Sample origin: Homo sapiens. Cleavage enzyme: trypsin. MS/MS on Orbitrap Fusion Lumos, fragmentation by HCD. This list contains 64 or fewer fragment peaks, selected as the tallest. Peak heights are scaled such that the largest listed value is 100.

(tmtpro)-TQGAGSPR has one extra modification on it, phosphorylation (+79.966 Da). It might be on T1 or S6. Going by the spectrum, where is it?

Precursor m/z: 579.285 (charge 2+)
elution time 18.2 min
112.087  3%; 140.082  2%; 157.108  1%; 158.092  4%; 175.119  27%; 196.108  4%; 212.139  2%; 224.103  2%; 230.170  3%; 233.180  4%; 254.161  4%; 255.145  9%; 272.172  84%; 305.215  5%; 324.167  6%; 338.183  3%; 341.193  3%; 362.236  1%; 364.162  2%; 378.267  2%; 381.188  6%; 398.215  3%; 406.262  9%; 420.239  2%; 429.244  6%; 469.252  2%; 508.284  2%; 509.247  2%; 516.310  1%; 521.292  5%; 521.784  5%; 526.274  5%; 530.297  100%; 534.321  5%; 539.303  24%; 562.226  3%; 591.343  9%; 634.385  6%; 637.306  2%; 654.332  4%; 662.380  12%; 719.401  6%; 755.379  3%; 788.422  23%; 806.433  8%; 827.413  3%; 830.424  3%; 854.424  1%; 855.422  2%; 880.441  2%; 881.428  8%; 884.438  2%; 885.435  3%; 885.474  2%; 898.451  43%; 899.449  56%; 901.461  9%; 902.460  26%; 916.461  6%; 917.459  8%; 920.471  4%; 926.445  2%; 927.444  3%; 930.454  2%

The modification is placed on S6, which gives (tmtpro)-TQGAGS(ph)PR. The ions b1 at 406.262, b3 at 591.343 and b4 at 662.380 fit S6 and not T1.

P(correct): 99%
Explained peaks:
* 112.09 = R-NH3 immonium
* 157.11 = y1-H2O
* 158.09 = y1-NH3
* 175.12 = y1
* 254.16 = y2-H2O
* 255.15 = y2-NH3
* 272.17 = y2
* 305.22 = intact tag
* 341.19 = y3-H3PO4
* 378.27 = a1
* 398.22 = y4-H3PO4
* 406.26 = b1
* 469.25 = y5-H3PO4
* 516.31 = b2-H2O
* 526.27 = y6-H3PO4
* 530.30 = parent-H3PO4 2+
* 534.32 = b2
* 591.34 = b3
* 634.39 = a4
* 654.33 = y7-H3PO4
* 662.38 = b4
* 719.40 = b5
* 788.42 = b6-H3PO4
* 885.47 = b7-H3PO4